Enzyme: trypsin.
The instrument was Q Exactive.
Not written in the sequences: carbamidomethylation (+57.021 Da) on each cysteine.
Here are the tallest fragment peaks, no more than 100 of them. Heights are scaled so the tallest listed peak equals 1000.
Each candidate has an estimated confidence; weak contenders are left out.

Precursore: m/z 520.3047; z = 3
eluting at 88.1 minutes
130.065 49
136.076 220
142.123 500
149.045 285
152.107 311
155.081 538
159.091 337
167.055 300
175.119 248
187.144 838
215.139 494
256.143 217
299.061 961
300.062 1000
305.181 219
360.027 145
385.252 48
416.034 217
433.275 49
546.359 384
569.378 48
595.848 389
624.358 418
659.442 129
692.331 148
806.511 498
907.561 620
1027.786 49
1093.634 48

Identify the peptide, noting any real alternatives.
LTPGPWTFILKGTK 0.99

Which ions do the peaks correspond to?
y3 (305.181), y4 (433.275), y5 (546.359), y6 (659.442), y7 (806.511), y8 (907.561), y9 (1093.634), y10++ (595.848), y11++ (624.358), b2 (215.139), a2 (187.144), PG internal (155.081), Imm-W (159.091)

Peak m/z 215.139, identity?
The peak at m/z 215.139 is the ion b2, which here means the first 2 residues (LT), charge 1+.